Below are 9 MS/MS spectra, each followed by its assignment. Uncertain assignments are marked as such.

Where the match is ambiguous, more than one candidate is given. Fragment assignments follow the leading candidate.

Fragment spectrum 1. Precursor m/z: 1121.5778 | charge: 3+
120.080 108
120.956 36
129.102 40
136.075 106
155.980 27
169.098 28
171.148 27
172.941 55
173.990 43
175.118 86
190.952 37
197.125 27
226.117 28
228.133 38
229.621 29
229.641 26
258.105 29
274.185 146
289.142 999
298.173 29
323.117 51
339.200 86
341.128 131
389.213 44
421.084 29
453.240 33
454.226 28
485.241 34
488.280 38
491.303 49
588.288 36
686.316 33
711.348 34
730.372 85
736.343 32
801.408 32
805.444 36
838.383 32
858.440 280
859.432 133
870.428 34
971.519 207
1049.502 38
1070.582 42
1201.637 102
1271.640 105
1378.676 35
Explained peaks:
175.118: y1 +R
274.185: y2 +V
389.213: y3 +D
488.280: y4 +V
730.372: y7 +NGA
801.408: y8 +A
858.440: y9 +G
971.519: y10 +L
1070.582: y11 +V
1271.640: y13 +SN
870.428: y17-NH3 2+
171.148: a2
228.133: internal-GAV
339.200: internal-PQI
453.240: internal-PQIN
Possible identities:
1) VVPQINEGN[+0.9840]SVQLNIEQEVSNVLGANGAVDVR - 20%
2) VVPQIN[+0.9840]EGNSVQLNIEQEVSNVLGANGAVDVR - 20%
3) VVPQINEGNSVQLN[+0.9840]IEQEVSNVLGANGAVDVR - 20%
4) VVPQINEGNSVQLNIEQ[+0.9840]EVSNVLGANGAVDVR - 5%
5) other - 35%
Measured neutral mass: 3361.712 Da

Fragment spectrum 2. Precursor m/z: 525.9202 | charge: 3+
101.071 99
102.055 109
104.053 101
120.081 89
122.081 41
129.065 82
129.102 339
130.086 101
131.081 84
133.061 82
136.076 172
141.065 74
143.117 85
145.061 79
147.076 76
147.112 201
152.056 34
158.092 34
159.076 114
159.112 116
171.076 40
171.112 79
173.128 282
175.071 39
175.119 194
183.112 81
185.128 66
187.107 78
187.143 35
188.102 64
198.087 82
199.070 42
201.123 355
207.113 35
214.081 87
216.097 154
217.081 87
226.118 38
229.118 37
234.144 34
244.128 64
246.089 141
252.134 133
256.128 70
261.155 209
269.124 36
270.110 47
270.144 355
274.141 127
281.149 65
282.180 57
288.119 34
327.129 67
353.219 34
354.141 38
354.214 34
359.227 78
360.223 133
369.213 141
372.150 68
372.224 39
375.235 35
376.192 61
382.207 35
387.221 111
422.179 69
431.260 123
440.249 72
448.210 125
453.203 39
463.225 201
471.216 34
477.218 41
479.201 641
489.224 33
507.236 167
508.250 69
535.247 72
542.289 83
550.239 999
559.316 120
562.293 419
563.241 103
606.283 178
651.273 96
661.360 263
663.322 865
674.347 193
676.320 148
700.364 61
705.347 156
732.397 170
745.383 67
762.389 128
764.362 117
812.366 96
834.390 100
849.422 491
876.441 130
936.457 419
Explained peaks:
147.112: y1 +K
261.155: y2 +N
131.081: y2 2+
360.223: y3 +V
431.260: y4 +A
559.316: y5 +Q
674.347: y6 +D
745.383: y7 +A
129.065: b2 +AG
129.102: y1-H2O
130.086: y1-NH3
244.128: y2-NH3
542.289: y5-NH3
507.236: y10-H2O 2+
269.124: b4-H2O
382.207: b5-H2O
101.071: a2
Possible identities:
1) AGTGISGN[+0.9840]GNADQAVNK as its M+1 isotope - 80%
2) AGTGISGNGN[+0.9840]ADQAVNK as its M+1 isotope - 5%
Measured neutral mass: 1574.739 Da (M+1 peak)

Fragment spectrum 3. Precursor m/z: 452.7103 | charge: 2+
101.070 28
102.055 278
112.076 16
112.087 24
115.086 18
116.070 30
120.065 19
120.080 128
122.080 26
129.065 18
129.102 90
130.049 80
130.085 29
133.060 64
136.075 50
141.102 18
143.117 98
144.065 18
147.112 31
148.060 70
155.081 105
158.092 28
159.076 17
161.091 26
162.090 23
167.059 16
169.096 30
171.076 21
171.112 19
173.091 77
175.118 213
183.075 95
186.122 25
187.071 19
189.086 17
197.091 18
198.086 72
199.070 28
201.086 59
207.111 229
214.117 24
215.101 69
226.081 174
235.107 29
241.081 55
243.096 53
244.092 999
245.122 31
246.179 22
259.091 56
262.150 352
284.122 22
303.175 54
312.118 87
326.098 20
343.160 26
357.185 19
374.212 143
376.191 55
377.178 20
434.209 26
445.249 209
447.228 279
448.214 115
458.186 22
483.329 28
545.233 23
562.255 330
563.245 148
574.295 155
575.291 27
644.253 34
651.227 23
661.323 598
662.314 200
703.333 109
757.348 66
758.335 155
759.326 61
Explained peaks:
175.118: y1 +R
303.175: y2 +Q
374.212: y3 +A
445.249: y4 +A
574.295: y5 +E
703.333: y6 +E
201.086: b2 +EA
158.092: y1-NH3
357.185: y3-NH3
757.348: y7-NH3
183.075: b2-H2O
312.118: b3-H2O
102.055: a1
173.091: a2
101.070: imm. Q
112.087: imm. R-NH3
Possible identities:
1) EAEEAAQR as its M+1 isotope - 90%
Formula: C35H58N12O16
Calculated monoisotopic mass: 902.4094 Da
Measured neutral mass: 903.406 Da (M+1 peak)

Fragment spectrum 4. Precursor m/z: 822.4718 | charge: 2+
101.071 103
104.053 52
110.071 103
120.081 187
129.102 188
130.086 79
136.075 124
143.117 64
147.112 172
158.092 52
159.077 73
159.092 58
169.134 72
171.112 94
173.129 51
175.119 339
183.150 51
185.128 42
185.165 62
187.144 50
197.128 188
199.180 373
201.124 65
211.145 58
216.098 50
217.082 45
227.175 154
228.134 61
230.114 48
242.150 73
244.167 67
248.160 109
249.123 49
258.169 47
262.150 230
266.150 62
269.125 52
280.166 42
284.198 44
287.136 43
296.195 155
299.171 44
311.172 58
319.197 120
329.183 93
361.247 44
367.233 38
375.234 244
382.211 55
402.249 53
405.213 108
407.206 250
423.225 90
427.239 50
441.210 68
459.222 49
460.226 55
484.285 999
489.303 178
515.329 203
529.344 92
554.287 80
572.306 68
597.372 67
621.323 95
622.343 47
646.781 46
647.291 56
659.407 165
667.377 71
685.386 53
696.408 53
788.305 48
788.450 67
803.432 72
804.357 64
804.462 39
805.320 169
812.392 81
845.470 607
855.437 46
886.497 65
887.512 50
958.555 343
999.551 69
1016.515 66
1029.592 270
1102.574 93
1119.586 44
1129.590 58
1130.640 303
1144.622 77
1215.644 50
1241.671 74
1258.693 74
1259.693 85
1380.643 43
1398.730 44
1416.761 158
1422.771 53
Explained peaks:
147.112: y1 +K
248.160: y2 +T
319.197: y3 +A
489.303: y5 +GL
659.407: y7 +GI
788.450: y8 +E
845.470: y9 +G
958.555: y10 +I
1029.592: y11 +A
1130.640: y12 +T
1258.693: y13 +Q
1416.761: y15 +GT
227.175: b2 +LI
284.198: b3 +G
685.386: b7
129.102: y1-H2O
130.086: y1-NH3
1241.671: y13-NH3
367.233: b4-H2O
667.377: b7-H2O
199.180: a2
228.134: internal-GIG
242.150: internal-AIG
269.125: internal-GTQ-H2O
287.136: internal-GTQ
101.071: imm. Q
1259.693: y13 isotope
Possible identities:
1) LIGTQTAIGEGIGLATK as its M+1 isotope - 99%
Formula: C72H127N19O24
Calculated monoisotopic mass: 1641.9301 Da
Measured neutral mass: 1642.929 Da (M+1 peak)

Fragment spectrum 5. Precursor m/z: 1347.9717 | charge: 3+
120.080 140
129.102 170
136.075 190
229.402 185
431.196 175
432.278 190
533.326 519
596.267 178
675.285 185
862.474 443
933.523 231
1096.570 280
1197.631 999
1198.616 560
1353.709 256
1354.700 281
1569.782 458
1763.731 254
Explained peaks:
432.278: y4
533.326: y5 +T
862.474: y8 +LTD
933.523: y9 +A
1096.570: y10 +Y
1197.631: y11 +T
1353.709: y13 +GV
1569.782: y15 +DT
1763.731: b17
129.102: y1-H2O
596.267: internal-PSYTF
120.080: imm. F
136.075: imm. Y
Possible identities:
1) GKEM[+15.9949]QPEGGASNDDFIAPSYTFIDTGVTYALTDTATIK as its M+1 isotope - 45%
2) GKEM[+15.9949]QPEGGASNDDFIAPSYTFIDTGVTYALTDTATLK as its M+1 isotope - 10%
3) other - 45%
These differ only by I and L, which have the same mass.
Measured neutral mass: 4040.893 Da (M+1 peak)

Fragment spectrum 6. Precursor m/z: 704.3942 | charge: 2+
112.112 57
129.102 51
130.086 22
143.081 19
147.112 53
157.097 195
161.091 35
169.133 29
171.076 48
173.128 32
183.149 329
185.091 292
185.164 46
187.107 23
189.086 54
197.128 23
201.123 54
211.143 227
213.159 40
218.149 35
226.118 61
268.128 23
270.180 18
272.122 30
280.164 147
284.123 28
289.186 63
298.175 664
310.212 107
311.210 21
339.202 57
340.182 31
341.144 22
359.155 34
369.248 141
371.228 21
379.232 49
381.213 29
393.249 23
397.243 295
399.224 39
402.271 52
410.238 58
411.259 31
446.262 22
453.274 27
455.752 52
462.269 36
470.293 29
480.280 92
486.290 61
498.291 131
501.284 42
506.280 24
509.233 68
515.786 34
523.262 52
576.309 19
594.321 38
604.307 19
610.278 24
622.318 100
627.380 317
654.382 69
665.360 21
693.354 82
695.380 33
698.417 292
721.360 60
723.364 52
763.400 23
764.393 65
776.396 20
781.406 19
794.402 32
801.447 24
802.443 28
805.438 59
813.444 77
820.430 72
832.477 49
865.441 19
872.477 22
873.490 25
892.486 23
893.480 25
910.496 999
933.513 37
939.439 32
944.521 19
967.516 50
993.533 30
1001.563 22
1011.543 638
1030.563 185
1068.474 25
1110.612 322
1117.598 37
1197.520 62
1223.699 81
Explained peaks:
147.112: y1 +K
218.149: y2 +A
289.186: y3 +A
402.271: y4 +I
627.380: y6 +PQ
698.417: y7 +A
813.444: y8 +D
910.496: y9 +P
455.752: y9 2+
1011.543: y10 +T
506.280: y10 2+
1110.612: y11 +V
1223.699: y12 +I
185.091: b2 +SP
298.175: b3 +I
397.243: b4 +V
498.291: b5 +T
781.406: b8 +PDA
129.102: y1-H2O
130.086: y1-NH3
201.123: y2-NH3
892.486: y9-H2O
993.533: y10-H2O
280.164: b3-H2O
379.232: b4-H2O
480.280: b5-H2O
763.400: b8-H2O
157.097: a2
270.180: a3
369.248: a4
470.293: a5
143.081: internal-AA
183.149: internal-PI-CO
185.164: internal-IV-CO
211.143: internal-PI
213.159: internal-IV
226.118: internal-PQ
284.123: internal-PDA
310.212: internal-PIV
339.202: internal-PQI
410.238: internal-APQI
411.259: internal-PIVT
509.233: internal-PDAPQ
622.318: internal-PDAPQI
Possible identities:
1) SPIVTPDAPQIAAK - 99%
Formula: C63H106N16O20
Calculated monoisotopic mass: 1406.7769 Da
Measured neutral mass: 1406.774 Da

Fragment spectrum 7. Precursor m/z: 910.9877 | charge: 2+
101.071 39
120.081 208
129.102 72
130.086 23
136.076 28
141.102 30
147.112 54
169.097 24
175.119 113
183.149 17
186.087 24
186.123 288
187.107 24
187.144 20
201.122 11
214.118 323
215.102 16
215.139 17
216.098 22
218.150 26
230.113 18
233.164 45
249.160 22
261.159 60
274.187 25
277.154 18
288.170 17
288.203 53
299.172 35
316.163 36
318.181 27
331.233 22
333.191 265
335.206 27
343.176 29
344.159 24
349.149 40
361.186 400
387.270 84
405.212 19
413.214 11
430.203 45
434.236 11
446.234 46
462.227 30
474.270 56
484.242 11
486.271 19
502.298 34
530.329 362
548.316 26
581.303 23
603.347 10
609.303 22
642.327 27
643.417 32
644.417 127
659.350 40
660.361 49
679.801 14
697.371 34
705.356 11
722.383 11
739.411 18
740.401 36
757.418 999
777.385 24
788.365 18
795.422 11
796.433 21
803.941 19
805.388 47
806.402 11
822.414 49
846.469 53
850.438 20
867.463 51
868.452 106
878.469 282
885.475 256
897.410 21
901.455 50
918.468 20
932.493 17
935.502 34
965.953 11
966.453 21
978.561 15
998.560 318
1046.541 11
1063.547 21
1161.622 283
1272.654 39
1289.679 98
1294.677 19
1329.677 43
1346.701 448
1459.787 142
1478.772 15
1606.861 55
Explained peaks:
175.119: y1 +R
274.187: y2 +V
387.270: y3 +I
502.298: y4 +D
603.347: y5 +T
660.361: y6 +G
757.418: y7 +P
885.475: y8 +Q
998.560: y9 +L
1161.622: y10 +Y
1289.679: y11 +Q
1346.701: y12 +G
1459.787: y13 +L
1606.861: y14 +F
214.118: b2 +NV
361.186: b3 +F
474.270: b4 +L
659.350: b6 +GQ
822.414: b7 +Y
935.502: b8 +L
1063.547: b9 +Q
739.411: y7-H2O
867.463: y8-H2O
868.452: y8-NH3
434.236: y8-H2O 2+
1272.654: y11-NH3
1329.677: y12-NH3
795.422: y14-NH3 2+
343.176: b3-H2O
344.159: b3-NH3
642.327: b6-NH3
805.388: b7-NH3
918.468: b8-NH3
186.123: a2
333.191: a3
186.087: internal-GQ
233.164: internal-FL-CO
249.160: internal-YL-CO
261.159: internal-FL
277.154: internal-YL
299.172: internal-LGQ
318.181: internal-FLG
349.149: internal-GQY
405.212: internal-QYL
484.242: internal-PGTDI
101.071: imm. Q
120.081: imm. F
136.076: imm. Y
Possible identities:
1) NVFLGQYLQPGTDIVR as its M+1 isotope - 99%
Formula: C83H130N22O24
Calculated monoisotopic mass: 1818.9628 Da
Measured neutral mass: 1819.961 Da (M+1 peak)

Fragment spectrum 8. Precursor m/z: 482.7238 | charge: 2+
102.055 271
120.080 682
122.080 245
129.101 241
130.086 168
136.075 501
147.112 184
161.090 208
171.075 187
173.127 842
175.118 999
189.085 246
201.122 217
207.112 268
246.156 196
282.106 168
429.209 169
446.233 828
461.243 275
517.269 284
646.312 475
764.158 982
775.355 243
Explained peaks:
175.118: y1 +R
446.233: y4 +PSS
517.269: y5 +A
646.312: y6 +E
775.355: y7 +E
189.085: b2 +TS
429.209: y4-NH3
171.075: b2-H2O
161.090: a2
102.055: imm. E
Possible identities:
1) TSEEAPSSR as its M+1 isotope - 99%
Formula: C37H62N12O18
Calculated monoisotopic mass: 962.4305 Da
Measured neutral mass: 963.433 Da (M+1 peak)

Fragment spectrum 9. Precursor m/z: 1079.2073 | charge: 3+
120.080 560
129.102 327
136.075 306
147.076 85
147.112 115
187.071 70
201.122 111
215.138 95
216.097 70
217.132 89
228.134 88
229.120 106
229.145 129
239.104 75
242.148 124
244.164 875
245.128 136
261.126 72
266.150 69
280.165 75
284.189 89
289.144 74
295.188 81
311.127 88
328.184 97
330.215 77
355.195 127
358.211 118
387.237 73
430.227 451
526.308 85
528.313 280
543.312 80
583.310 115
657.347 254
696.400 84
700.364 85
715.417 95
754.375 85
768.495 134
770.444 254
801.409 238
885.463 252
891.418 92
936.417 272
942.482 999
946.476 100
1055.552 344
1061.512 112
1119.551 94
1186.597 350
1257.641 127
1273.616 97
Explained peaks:
147.112: y1 +K
244.164: y2 +P
430.227: y4 +GE
543.312: y5 +I
657.347: y6 +N
770.444: y7 +I
885.463: y8 +D
942.482: y9 +G
1055.552: y10 +L
1186.597: y11 +M
1257.641: y12 +A
528.313: b5
1061.512: b10
129.102: y1-H2O
355.195: y3-H2O
696.400: b7-H2O
187.071: internal-GE
201.122: internal-IS
217.132: internal-PF-CO
228.134: internal-IN
245.128: internal-PF
358.211: internal-LPF
120.080: imm. F
Possible identities:
1) GLPFISVMTDPTM[+15.9949]GGVSASLAMLGDINIGEPK as its M+1 isotope - 60%
2) GLPFISVM[+15.9949]TDPTMGGVSASLAMLGDINIGEPK as its M+1 isotope - 25%
3) other - 15%
Too few site-determining ions to place the modification firmly.
Measured neutral mass: 3234.600 Da (M+1 peak)

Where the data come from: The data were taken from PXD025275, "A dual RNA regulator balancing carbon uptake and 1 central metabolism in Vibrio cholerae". Derived from Vibrio cholerae O1 biovar El Tor str. N16961. Sample conditions: material: cell lysate immunoprecipitate; genotype: wild type with SPA-tagged vcdP over-expression plasmid; treatment: anti-FLAG pull-down; medium: LB; time: mid-log phase. Protease used: trypsin. Setup: Q Exactive Plus, HCD.